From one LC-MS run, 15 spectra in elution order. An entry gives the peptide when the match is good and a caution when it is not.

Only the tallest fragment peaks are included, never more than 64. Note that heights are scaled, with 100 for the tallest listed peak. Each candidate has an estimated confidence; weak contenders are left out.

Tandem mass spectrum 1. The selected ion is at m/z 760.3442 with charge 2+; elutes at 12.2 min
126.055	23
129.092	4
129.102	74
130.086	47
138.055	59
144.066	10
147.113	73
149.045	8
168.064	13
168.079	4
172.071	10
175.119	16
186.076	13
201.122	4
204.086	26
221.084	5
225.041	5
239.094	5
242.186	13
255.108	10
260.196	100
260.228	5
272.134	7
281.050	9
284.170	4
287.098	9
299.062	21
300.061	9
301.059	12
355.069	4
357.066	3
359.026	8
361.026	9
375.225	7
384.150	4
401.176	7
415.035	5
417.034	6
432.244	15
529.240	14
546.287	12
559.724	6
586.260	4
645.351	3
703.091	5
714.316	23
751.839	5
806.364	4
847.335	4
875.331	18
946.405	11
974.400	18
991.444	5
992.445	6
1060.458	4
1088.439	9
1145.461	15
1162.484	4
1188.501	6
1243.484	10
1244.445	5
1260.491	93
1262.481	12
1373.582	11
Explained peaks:
147.113  y1 +K
260.196  y2 +L
375.225  y3 +D
432.244  y4 +G
546.287  y5 +N
645.351  y6 +V
806.364  y7 +C[+58.0055]
991.444  y9 +GQ
272.134  b2 +DR
401.176  b3 +E
529.240  b4 +Q
586.260  b5 +G
714.316  b6 +Q
875.331  b7 +C[+58.0055]
974.400  b8 +V
1088.439  b9 +N
1145.461  b10 +G
1260.491  b11 +D
1373.582  b12 +L
129.102  y1-18
130.086  y1-17
242.186  y2-18
255.108  b2-17
384.150  b3-17
1243.484  b11-17
847.335  a7
946.405  a8
751.839  prec-17(2+)
172.071  internal NG
287.098  internal NGD
992.445  y9 M+1
Peptide: DREQGQC[+58.0055]VNGDLK (90%)

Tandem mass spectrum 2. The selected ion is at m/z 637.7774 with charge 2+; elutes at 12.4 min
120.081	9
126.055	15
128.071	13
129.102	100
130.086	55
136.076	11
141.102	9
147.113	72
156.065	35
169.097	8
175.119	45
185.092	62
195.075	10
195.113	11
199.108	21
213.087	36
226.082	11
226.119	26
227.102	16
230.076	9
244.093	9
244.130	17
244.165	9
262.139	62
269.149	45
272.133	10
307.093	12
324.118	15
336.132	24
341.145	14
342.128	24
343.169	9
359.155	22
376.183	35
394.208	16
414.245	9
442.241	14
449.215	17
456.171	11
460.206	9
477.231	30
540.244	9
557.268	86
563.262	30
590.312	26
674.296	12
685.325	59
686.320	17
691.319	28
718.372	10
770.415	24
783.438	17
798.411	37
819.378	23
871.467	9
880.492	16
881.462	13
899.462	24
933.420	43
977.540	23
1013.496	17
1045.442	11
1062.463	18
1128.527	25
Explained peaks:
175.119  y1 +R
336.132  y2 +C[+58.0055]
449.215  y3 +L
563.262  y4 +N
691.319  y5 +Q
819.378  y6 +Q
933.420  y7 +N
1062.463  y8 +E
213.087  b2 +DP
342.128  b3 +E
456.171  b4 +N
674.296  y5-17
1045.442  y8-17
195.075  b2-18
324.118  b3-18
185.092  a2
341.145  internal PEN
Peptide: DPENQQNLC[+58.0055]R (90%)

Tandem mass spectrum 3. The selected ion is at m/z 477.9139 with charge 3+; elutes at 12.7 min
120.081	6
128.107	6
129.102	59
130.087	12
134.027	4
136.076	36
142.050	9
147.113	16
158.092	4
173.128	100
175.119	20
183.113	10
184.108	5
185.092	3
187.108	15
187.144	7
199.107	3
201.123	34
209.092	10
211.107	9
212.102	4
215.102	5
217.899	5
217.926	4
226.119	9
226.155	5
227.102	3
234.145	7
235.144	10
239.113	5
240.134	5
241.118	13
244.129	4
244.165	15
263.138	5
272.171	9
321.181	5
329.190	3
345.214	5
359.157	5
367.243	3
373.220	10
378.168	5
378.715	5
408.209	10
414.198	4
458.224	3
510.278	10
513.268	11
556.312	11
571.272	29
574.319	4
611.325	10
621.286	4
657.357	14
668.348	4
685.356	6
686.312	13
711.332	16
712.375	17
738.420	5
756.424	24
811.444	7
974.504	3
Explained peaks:
175.119  y1 +R
272.171  y2 +P
373.220  y3 +T
510.278  y4 +H
611.325  y5 +T
712.375  y6 +T
811.444  y7 +V
974.504  y8 +Y
244.129  b2 +DK
359.157  b3 +D
458.224  b4 +V
621.286  b5 +Y
158.092  y1-17
226.119  b2-18
227.102  b2-17
378.168  internal DVY
136.076  immonium Y
Peptide: DKDVYVTTHTPR (98%)

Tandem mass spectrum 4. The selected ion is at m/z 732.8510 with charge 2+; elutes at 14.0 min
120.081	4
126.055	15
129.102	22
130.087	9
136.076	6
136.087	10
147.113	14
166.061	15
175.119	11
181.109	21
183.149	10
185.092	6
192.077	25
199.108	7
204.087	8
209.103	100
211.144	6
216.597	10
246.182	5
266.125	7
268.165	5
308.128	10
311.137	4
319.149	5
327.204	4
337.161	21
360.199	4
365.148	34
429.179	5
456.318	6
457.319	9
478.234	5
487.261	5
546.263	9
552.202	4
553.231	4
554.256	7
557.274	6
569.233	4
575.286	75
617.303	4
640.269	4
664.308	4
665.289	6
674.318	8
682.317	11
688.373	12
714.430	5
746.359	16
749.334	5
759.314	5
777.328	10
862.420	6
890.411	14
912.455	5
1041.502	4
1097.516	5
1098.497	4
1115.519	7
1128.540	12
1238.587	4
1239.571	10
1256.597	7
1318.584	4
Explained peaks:
147.113  y1 +K
308.128  y2 +C[+58.0055]
365.148  y3 +G
478.234  y4 +I
575.286  y5 +P
688.373  y6 +L
912.455  y8 +SH
1041.502  y9 +E
1128.540  y10 +S
1256.597  y11 +Q
209.103  b2 +AH
337.161  b3 +Q
553.231  b5 +SE
640.269  b6 +S
777.328  b7 +H
890.411  b8 +L
1318.584  b12
129.102  y1-18
130.087  y1-17
1238.587  y11-18
1239.571  y11-17
319.149  b3-18
759.314  b7-18
181.109  a2
749.334  a7
862.420  a8
183.149  internal LP-28
211.144  internal LP
266.125  internal HQ
268.165  internal PIG
429.179  internal PIGC[+58.0055]
Peptide: AHQSESHLPIGC[+58.0055]K (90%)

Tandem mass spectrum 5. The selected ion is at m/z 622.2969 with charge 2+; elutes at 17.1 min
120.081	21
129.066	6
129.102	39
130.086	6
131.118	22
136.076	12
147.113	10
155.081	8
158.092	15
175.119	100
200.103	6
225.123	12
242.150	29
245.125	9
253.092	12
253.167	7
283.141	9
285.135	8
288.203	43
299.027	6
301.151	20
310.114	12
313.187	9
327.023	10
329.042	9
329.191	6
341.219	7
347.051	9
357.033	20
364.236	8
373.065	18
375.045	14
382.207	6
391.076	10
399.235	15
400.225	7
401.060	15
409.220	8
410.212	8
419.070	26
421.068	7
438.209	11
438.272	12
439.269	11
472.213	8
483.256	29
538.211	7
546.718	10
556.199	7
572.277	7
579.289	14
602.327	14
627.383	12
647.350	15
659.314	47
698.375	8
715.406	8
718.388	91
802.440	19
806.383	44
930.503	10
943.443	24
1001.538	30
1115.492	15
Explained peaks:
175.119  y1 +R
409.220  y3 +FS
572.277  y4 +Y
659.314  y5 +S
806.383  y6 +F
943.443  y7 +H
1115.492  y9 +GD
301.151  b3 +KGD
438.209  b4 +H
158.092  y1-17
245.125  y2-17
283.141  b3-18
410.212  a4
310.114  internal GDH
120.081  immonium F
136.076  immonium Y
Peptide: KGDHFSYFSR (99%)

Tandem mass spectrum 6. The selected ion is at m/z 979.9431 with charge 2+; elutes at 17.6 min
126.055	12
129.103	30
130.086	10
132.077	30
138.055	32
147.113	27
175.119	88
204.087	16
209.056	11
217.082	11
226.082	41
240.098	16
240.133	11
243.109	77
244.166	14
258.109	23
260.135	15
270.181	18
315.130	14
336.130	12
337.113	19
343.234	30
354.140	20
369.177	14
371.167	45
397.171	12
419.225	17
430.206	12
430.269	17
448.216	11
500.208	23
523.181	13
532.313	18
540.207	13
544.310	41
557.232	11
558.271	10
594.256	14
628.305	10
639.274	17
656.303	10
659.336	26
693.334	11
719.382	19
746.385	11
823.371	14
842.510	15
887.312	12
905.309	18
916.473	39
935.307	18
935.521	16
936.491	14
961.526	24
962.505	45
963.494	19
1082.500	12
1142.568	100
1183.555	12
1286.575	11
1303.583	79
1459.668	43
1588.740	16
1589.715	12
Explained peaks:
147.113  y1 +K
343.234  y3 +PV
430.269  y4 +S
544.310  y5 +N
659.336  y6 +D
916.473  y9 +GSI
1142.568  y11 +PE
1303.583  y12 +C[+58.0055]
1459.668  y14 +GV
243.109  b2 +NQ
371.167  b3 +Q
500.208  b4 +E
557.232  b5 +G
656.303  b6 +V
129.103  y1-18
130.086  y1-17
226.082  b2-17
354.140  b3-17
540.207  b5-17
639.274  b6-17
628.305  a6
240.098  internal QE-18
258.109  internal QE
315.130  internal QEG
Peptide: NQQEGVC[+58.0055]PEGSIDNSPVK (90%)

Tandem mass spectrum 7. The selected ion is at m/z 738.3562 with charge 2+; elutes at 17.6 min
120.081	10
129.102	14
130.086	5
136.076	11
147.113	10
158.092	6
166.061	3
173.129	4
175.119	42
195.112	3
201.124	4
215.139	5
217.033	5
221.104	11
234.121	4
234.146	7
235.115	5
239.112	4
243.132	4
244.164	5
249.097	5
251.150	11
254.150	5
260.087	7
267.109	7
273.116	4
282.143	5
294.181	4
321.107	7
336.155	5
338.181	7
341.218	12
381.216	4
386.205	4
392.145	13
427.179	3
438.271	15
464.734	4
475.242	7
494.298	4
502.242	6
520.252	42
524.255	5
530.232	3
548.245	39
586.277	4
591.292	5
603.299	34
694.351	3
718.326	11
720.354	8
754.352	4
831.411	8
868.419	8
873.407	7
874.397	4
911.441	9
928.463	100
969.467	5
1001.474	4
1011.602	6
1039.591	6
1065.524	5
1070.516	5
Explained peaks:
175.119  y1 +R
338.181  y2 +Y
475.242  y3 +H
603.299  y4 +Q
718.326  y5 +D
831.411  y6 +L
928.463  y7 +P
464.734  y7(2+)
1065.524  y8 +H
282.143  b3 +(pyro)-QGL
548.245  b5 +EH
873.407  b8 +PLD
1001.474  b9 +Q
158.092  y1-17
586.277  y4-17
911.441  y7-17
524.255  y8-18(2+)
530.232  b5-18
254.150  a3
520.252  a5
215.139  internal LE-28
239.112  internal EH-28
243.132  internal LE
249.097  internal EH-18
267.109  internal EH
754.352  internal PLDQHY
136.076  immonium Y
Peptide: (pyro)-QGLEHPLDQHYR (99%)

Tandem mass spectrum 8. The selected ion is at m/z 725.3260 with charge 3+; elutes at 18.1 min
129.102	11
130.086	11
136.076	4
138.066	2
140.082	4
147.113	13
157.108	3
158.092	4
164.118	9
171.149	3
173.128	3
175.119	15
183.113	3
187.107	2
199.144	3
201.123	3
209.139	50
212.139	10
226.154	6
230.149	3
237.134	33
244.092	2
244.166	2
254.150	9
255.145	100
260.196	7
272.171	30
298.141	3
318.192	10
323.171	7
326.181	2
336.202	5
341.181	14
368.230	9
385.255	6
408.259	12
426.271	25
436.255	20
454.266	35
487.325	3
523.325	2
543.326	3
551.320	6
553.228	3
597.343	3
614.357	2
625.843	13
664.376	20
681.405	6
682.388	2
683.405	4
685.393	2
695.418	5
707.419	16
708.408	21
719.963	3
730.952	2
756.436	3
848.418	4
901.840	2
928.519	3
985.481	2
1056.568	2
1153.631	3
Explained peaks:
147.113  y1 +K
260.196  y2 +L
487.325  y4 +NL
244.166  y4(2+)
848.418  y7 +C[+58.0055]AE
985.481  y8 +H
237.134  b2 +HV
336.202  b3 +V
129.102  y1-18
130.086  y1-17
318.192  b3-18
209.139  a2
Peptide: HVVSC[+58.0055]SSQDSTHC[+58.0055]AENLLK (90%)

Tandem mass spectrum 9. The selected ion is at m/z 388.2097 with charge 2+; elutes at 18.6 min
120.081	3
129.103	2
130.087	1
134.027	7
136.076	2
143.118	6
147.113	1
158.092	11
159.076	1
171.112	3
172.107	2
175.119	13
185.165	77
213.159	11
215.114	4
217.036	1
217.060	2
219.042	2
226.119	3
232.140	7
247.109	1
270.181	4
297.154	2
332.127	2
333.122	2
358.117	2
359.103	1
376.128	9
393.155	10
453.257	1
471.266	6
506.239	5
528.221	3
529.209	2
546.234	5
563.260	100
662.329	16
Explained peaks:
175.119  y1 +R
232.140  y2 +G
393.155  y3 +C[+58.0055]
506.239  y4 +L
563.260  y5 +G
662.329  y6 +V
213.159  b2 +LV
270.181  b3 +G
158.092  y1-17
215.114  y2-17
376.128  y3-17
546.234  y5-17
185.165  a2
143.118  internal GL-28
171.112  internal GL
219.042  internal C[+58.0055]G
332.127  internal GLC[+58.0055]
Peptide: LVGLC[+58.0055]GR (90%)

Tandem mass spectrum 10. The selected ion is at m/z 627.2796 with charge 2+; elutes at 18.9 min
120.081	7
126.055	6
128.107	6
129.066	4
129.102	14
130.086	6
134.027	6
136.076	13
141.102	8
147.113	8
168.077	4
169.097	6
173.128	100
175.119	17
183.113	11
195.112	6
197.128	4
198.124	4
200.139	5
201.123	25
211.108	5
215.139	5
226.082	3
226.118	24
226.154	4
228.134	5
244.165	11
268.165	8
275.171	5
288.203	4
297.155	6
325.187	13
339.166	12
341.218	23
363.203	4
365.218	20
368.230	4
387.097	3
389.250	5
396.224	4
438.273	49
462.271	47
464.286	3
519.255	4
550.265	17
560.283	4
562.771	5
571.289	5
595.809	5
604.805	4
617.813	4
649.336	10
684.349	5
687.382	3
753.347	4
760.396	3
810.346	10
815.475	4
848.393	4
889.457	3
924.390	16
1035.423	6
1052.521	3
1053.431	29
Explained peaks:
175.119  y1 +R
288.203  y2 +L
389.250  y3 +T
550.265  y4 +C[+58.0055]
649.336  y5 +V
810.346  y6 +C[+58.0055]
924.390  y7 +N
1053.431  y8 +E
201.123  b2 +TV
1035.423  y8-18
183.113  b2-18
173.128  a2
Peptide: TVENC[+58.0055]VC[+58.0055]TLR (90%)

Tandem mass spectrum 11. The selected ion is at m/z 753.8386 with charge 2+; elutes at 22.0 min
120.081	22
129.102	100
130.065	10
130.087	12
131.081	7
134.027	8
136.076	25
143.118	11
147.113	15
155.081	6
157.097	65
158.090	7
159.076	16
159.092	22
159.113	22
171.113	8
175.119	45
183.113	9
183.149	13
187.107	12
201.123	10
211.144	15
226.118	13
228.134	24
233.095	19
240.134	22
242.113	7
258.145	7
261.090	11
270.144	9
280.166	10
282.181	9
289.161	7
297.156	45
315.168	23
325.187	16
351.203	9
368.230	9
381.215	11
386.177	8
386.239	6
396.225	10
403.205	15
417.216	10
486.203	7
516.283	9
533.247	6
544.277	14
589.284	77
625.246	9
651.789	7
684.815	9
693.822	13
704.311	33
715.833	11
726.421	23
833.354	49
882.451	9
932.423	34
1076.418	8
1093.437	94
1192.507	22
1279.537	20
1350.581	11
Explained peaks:
175.119  y1 +R
289.161  y2 +N
403.205  y3 +N
589.284  y4 +W
704.311  y5 +D
833.354  y6 +E
932.423  y7 +V
1093.437  y8 +C[+58.0055]
1192.507  y9 +V
1279.537  y10 +S
1350.581  y11 +A
157.097  b2 +GV
228.134  b3 +A
315.168  b4 +S
158.090  y1-17
386.177  y3-17
1076.418  y8-17
297.156  b4-18
396.225  b5-18
129.102  a2
131.081  internal AS-28
143.118  internal VA-28
159.076  internal AS
159.113  internal SV-28
171.113  internal VA
187.107  internal SV
233.095  internal VC[+58.0055]-28
240.134  internal VAS-18
258.145  internal VAS
261.090  internal VC[+58.0055]
159.092  immonium W
Peptide: GVASVC[+58.0055]VEDWNNR (90%)

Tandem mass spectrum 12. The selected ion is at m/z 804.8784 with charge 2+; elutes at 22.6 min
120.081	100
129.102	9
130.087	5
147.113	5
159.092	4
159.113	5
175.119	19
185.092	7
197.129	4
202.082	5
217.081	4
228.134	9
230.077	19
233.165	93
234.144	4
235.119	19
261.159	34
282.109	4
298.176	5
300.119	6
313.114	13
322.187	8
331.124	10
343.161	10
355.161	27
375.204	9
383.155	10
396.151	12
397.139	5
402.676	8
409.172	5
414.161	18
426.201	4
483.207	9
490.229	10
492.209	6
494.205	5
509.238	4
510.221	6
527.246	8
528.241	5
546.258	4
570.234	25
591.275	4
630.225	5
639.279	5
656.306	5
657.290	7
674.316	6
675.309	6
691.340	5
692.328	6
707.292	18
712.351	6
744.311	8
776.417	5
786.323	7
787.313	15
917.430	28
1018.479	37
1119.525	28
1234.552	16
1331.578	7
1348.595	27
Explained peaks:
175.119  y1 +R
322.187  y2 +F
483.207  y3 +C[+58.0055]
570.234  y4 +S
707.292  y5 +H
402.676  y6(2+) +P
917.430  y7 +L
1018.479  y8 +T
1119.525  y9 +T
1234.552  y10 +D
1348.595  y11 +N
261.159  b2 +FL
375.204  b3 +N
490.229  b4 +D
591.275  b5 +T
692.328  b6 +T
787.313  y6-17
1331.578  y11-17
674.316  b6-18
233.165  a2
202.082  internal ND-28
217.081  internal DT
228.134  internal LN
230.077  internal ND
235.119  internal PH
313.114  internal NDT-18
331.124  internal NDT
343.161  internal LND
120.081  immonium F
Peptide: FLNDTTLPHSC[+58.0055]FR (90%)

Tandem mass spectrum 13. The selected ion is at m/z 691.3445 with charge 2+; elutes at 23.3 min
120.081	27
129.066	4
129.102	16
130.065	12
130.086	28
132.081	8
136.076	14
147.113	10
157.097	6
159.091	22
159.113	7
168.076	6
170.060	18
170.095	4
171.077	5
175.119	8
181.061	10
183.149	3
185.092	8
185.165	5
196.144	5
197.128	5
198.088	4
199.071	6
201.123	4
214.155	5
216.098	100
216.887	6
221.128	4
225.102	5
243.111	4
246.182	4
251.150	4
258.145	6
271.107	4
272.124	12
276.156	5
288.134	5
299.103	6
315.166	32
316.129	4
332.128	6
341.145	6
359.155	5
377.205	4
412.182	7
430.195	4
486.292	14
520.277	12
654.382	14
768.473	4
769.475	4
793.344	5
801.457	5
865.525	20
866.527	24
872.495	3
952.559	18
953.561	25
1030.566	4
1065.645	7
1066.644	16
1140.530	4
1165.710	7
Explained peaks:
175.119  y1 +R
793.344  y6
1140.530  y9 +YAL
214.155  a2
136.076  immonium Y
Peptide: QLYALVC[+58.0055]ETQR (60%); alternatively SQEM[+15.9949]KIQMLEK as its M+1 isotope (10%)
The evidence is split between these peptides.
Apparently also in the isolation window: SQVISPPLAQAIR (2+), giving b2 216.098, b3 315.166, y7 768.473, y8 865.525, y9 952.559, y10 1065.645

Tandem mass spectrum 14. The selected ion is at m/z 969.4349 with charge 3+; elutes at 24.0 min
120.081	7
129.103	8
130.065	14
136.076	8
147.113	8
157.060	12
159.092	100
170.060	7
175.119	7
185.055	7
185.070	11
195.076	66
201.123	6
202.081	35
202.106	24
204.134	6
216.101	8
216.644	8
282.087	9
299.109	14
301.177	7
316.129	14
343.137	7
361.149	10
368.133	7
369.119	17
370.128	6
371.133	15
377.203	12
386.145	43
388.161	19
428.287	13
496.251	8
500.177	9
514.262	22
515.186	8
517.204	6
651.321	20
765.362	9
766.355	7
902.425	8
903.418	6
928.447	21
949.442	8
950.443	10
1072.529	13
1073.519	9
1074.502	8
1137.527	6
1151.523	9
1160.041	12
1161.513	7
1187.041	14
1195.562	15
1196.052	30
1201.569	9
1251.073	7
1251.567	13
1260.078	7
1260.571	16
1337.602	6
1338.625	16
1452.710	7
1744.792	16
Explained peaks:
147.113  y1 +K
377.203  y3 +TE
514.262  y4 +H
651.321  y5 +H
765.362  y6 +N
902.425  y7 +H
1072.529  y9 +GL
1201.569  y10 +E
1338.625  y11 +H
950.443  y16(2+)
1074.502  y18(2+) +TF
1160.041  y20(2+) +GN
1260.078  y22(2+) +EA
202.081  b2 +SN
388.161  b3 +W
517.204  b4 +E
129.103  y1-18
496.251  y4-18
1151.523  y20-17(2+)
1187.041  y21-17(2+)
1251.073  y22-18(2+)
1251.567  y22-17(2+)
185.055  b2-17
371.133  b3-17
500.177  b4-17
316.129  internal WE
120.081  immonium F
159.092  immonium W
1260.571  y22(2+) M+1
Peptide: SNWEAGNTFTC[+58.0055]SVLHEGLHNHHTEK (90%)

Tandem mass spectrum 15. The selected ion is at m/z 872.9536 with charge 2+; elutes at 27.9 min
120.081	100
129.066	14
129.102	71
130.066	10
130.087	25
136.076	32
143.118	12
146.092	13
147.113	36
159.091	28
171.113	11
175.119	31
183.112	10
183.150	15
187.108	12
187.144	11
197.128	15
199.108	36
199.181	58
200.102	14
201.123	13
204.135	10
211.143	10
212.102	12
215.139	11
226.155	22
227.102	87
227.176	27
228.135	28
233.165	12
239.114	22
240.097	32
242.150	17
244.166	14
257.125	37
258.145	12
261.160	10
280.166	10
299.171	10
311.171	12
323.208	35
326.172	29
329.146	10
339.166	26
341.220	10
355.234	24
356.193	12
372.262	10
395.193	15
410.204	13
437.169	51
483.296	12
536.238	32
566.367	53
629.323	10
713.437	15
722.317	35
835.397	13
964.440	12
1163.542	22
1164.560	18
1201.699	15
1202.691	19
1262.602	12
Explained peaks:
147.113  y1 +K
437.169  y3 +C[+58.0055]E
536.238  y4 +V
722.317  y5 +W
835.397  y6 +I
964.440  y7 +E
1163.542  y9 +AQ
1262.602  y10 +V
227.176  b2 +LI
355.234  b3 +Q
483.296  b4 +Q
129.102  y1-18
130.087  y1-17
258.145  y2-18
199.181  a2
299.171  internal QVA
329.146  internal AQE
356.193  internal QQV
159.091  immonium W
Peptide: LIQQVAQEIWVC[+58.0055]EK (90%)

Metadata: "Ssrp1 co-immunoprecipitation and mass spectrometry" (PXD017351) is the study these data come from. Taxonomy: Mus musculus. Recorded for this sample: strain: E14 embryonic stem cells; material: cells; treatment: control: 3HA tag only (empty pCAG-3HA); extract: anti-HA immunoprecipitation. Enzyme: trypsin. Precursors were fragmented using HCD; instrument: Q Exactive.